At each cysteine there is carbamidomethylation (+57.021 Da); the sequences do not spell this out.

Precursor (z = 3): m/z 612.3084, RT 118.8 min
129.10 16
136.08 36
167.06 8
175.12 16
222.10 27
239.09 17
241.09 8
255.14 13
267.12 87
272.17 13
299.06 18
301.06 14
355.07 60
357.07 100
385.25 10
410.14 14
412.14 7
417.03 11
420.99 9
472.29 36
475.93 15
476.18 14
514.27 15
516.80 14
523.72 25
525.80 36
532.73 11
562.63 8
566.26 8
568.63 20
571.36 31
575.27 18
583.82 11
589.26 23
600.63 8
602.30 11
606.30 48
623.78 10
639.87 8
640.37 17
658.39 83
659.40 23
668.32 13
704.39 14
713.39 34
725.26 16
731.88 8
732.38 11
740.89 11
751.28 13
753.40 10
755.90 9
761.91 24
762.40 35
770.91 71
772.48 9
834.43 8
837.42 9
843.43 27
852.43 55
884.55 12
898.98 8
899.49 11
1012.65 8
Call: MYDFLDKLISVSLPR, carrying a calcium ion in place of two protons (+37.947 Da) at an undetermined site - high
Precursor neutral mass: 1833.903 Da
Peaks accounted for:
Y immonium: 136.08
y1+: 175.12
y2-NH3+: 255.14
a2+: 267.12
y2+: 272.17
y3+: 385.25
b3+: 410.14
y4+: 472.29
y12+++: 475.93
b7++: 476.18
y13+++: 514.27
b8-H2O++: 523.72
b8++: 532.73
y14+++: 568.63
y5+: 571.36
b9++: 589.26
prec-H2O+++: 606.30
b10-H2O++: 623.78
y11++: 639.87
y6-H2O+: 640.37
y6+: 658.39
y12-H2O++: 704.39
y12++: 713.39
y13-H2O++: 761.91
y13-NH3++: 762.40
y13++: 770.91
y14-H2O++: 843.43
y14++: 852.43
y8+: 884.55
y9+: 1012.65

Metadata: Species of origin: Bacillus atrophaeus ATCC 9372. The sample: strain: ATCC 9372; material: spores; extract: SDS-PAGE single band, trypsin digest. The digestion used trypsin. The mass spectrometer was Q Exactive HF.